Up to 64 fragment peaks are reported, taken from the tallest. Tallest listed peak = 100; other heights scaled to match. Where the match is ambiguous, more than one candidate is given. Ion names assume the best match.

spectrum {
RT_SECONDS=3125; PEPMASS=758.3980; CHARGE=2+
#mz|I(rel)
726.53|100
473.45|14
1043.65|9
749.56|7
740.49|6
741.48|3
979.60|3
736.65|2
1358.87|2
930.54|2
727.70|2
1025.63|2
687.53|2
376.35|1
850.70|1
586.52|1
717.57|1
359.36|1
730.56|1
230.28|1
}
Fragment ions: 376.35 = y(1); 473.45 = y(2); 586.52 = y(3); 687.53 = y(4); 930.54 = b(5); 1043.65 = b(6); 979.60 = y(6)-H2O; 1025.63 = b(6)-H2O; 749.56 = prec-H2O++
Assignment: (tmt)-EC(cam)M(ox)YTIPK(tmt)
Estimated confidence: 99%
Modifications: a TMT 6/10/11-plex tag on the N-terminus, carbamidomethylation on C2, oxidation on M3 and a TMT 6/10/11-plex tag on K8 | Chemical formula: C61[13C]8H112N12[15N]2O19S2 | Calculated monoisotopic mass: 1514.7879 Da | Bond coverage: 4 of 7 | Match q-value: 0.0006

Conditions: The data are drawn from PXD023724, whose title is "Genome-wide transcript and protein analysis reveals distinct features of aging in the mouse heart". Derived from Mus musculus. Recorded for this sample: strain: Diversity Outbred; material: heart; mixed in run: 10 mice of ages 6, 12 and 18 months, both sexes. The proteins were cleaved with trypsin. Acquisition: CID on Orbitrap Fusion. Fragment m/z values are accurate only to about 0.5.